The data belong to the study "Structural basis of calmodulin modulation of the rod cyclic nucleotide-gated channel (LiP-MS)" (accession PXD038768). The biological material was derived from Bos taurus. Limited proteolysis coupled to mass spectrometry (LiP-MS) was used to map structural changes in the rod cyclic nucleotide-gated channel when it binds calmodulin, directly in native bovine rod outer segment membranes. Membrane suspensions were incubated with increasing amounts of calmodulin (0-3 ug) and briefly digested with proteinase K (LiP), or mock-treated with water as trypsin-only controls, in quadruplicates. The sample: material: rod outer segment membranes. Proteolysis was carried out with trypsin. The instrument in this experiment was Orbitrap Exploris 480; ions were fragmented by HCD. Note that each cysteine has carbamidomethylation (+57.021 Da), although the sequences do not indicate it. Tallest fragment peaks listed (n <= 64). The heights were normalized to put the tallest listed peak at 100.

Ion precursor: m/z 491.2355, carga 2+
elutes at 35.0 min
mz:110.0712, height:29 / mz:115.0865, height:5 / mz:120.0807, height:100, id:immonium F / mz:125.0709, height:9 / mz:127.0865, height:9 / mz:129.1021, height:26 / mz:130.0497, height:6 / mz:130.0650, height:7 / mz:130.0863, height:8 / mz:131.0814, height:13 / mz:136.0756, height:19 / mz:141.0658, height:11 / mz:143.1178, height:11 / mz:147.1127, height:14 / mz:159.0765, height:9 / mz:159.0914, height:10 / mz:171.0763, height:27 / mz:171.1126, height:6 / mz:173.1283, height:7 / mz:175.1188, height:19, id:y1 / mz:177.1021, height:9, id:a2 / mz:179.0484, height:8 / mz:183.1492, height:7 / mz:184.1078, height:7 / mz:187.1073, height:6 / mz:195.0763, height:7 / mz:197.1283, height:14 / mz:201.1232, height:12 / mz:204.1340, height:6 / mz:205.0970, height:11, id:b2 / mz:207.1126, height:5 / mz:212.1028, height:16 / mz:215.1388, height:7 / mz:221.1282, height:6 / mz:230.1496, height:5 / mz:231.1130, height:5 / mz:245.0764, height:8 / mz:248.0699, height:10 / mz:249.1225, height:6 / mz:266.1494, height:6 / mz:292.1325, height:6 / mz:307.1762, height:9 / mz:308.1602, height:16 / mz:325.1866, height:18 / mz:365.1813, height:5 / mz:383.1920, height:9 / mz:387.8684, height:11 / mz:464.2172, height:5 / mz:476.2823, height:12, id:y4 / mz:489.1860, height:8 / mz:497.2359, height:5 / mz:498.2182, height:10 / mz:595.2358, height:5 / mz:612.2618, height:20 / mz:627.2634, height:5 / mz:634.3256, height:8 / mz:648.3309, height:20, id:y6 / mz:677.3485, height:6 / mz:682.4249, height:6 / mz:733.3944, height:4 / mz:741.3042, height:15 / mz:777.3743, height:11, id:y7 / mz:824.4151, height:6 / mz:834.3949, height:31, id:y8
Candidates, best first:
- FGEGDSTIR | 0.98
Mods: none
Molecular formula: C41H64N12O16
Theoretical neutral mass: 980.4563 Da
Precursor mass error: +0.1 ppm
Share of listed intensity explained: 28%
Backbone bonds with an ion: 5 of 8
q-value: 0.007
Species: Bos taurus
Precursor neutral mass: 980.456 Da
Residues the ladder does not order: G4-D5, S6-I8